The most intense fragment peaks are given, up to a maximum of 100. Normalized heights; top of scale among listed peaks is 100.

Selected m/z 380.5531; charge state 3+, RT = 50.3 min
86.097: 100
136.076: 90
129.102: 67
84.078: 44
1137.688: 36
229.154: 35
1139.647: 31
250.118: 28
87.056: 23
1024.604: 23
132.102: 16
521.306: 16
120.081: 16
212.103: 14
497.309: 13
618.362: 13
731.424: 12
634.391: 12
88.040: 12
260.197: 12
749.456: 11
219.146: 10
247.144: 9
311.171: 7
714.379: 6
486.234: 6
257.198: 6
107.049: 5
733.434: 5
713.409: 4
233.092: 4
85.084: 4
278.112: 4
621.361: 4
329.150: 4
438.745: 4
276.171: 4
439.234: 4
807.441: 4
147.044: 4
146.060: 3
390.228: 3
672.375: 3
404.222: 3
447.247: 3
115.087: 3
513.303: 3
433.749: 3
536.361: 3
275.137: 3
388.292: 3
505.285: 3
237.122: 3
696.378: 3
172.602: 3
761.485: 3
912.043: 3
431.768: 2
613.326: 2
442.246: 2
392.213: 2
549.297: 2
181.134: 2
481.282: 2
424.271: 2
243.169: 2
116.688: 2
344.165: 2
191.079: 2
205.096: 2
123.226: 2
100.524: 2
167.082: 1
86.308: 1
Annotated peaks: imm(L/I) at 86.097 | a1 at 87.056 | y1 at 132.102 | imm(Y) at 136.076 | y2 at 229.154 | a2 at 250.118 | b2 at 278.112 | y3 at 392.213 | y7^2 at 431.768 | b7-H2O^2 at 447.247 | y8^2 at 513.303 | int KKTY at 521.306 | y5 at 621.361 | y6 at 749.456 | precursor at 1139.647
Suggested sequence: NYIKKTYPL (99%)
Chemical formula: C55H86N12O14; Theoretical neutral mass: 1138.6386 Da; Precursor mass error: -1.0 ppm; Matched intensity: 46%; Backbone bonds with an ion: 7 of 8; Protein's organism: Homo sapiens; Observed mass: 1138.637 Da

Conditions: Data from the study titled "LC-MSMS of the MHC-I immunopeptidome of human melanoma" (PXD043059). The analysed material came from Homo sapiens. Experimental condition: extract: MHC class I immunoprecipitated peptides. Measurement was carried out with no protease digestion. MS/MS acquired on orbitrap.